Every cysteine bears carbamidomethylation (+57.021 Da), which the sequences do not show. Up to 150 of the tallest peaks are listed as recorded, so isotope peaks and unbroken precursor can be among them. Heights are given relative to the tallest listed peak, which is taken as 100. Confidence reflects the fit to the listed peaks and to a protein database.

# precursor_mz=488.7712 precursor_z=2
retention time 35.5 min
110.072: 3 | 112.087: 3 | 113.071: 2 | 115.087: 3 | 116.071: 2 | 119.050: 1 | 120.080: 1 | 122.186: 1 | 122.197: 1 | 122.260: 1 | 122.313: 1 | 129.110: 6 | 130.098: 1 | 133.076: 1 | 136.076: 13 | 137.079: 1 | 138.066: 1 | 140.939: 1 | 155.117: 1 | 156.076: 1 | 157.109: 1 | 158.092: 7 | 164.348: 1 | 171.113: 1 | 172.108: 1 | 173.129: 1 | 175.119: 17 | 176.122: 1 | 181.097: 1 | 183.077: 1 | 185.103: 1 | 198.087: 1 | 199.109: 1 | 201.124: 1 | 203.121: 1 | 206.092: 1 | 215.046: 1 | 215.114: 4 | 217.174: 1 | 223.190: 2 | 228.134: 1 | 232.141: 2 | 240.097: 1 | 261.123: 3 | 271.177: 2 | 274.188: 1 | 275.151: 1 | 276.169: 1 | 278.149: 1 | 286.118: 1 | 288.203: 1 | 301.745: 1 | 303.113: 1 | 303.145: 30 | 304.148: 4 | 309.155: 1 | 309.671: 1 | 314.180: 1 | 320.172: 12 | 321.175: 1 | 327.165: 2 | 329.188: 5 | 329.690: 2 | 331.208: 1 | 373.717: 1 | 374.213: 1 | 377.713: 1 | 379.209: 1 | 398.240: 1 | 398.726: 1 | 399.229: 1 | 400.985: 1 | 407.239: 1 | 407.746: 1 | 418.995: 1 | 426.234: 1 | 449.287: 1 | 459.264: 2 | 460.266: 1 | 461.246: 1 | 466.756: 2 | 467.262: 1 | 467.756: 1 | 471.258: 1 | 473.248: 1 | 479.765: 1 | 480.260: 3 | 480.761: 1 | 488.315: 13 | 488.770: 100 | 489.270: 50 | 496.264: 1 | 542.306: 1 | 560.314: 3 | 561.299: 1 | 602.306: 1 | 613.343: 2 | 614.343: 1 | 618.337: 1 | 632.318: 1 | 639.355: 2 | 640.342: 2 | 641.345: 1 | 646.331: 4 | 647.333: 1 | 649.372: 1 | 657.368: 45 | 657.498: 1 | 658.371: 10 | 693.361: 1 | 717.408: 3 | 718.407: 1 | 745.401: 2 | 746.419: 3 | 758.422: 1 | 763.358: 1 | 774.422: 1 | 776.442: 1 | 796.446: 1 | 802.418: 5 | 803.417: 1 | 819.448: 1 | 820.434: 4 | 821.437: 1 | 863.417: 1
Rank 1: YRPTQVGR
P(correct): 0.99
Alternatives: none
Mods: none
Molecular formula: C42H69N15O12
Calculated monoisotopic mass: 975.5250 Da
Precursor error: +2.9 ppm
Explained intensity: 80%
Bond coverage: 7 of 7
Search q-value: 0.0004
Protein's organism: Homo sapiens
Termini: one end was not made by the enzyme
Peak identities: 112.087 is immonium R-NH3; 136.076 is immonium Y; 137.079 is immonium Y+i; 157.109 is y1-H2O; 158.092 is y1-NH3; 171.113 is int. PT-CO; 175.119 is y1; 176.122 is y1+i; 181.097 is int. PT-H2O; 199.109 is int. PT; 215.114 is y2-NH3; 228.134 is int. QV; 232.141 is y2; 303.145 is b2-NH3; 304.148 is b2-NH3+i; 309.155 is int. PTQ-H2O; 314.180 is y3-NH3; 320.172 is b2; 321.175 is b2+i; 327.165 is int. PTQ; 329.188 is y6^2; 329.690 is y6^2+i; 331.208 is y3; 398.726 is y7-NH3^2; 399.229 is y7-NH3^2+i; 407.239 is y7^2; 426.234 is int. PTQV; 459.264 is y4; 460.266 is y4+i; 479.765 is parent-H2O^2; 480.260 is parent-NH3^2; 480.761 is parent-NH3^2+i; 488.770 is parent^2; 489.270 is parent^2+i; 542.306 is y5-H2O; 560.314 is y5; 618.337 is a5; 639.355 is y6-H2O; 640.342 is y6-NH3; 641.345 is y6-NH3+i; 646.331 is b5; 647.333 is b5+i; 657.368 is y6; 658.371 is y6+i; 717.408 is a6; 718.407 is a6+i; 745.401 is b6; 774.422 is a7; 796.446 is y7-NH3; 802.418 is b7; 803.417 is b7+i

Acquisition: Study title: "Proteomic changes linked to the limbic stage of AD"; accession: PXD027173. Sample source (organism): Homo sapiens. Recorded for this sample: material: brain tissue, entorhinal cortex; clinical group: Alzheimer's disease (Braak stage III-IV); extract: NAS-d3 chemical acetylation, unenriched peptides (global proteome and acetylome). For digestion, trypsin was used. How were the spectra acquired? On Q Exactive HF, using HCD.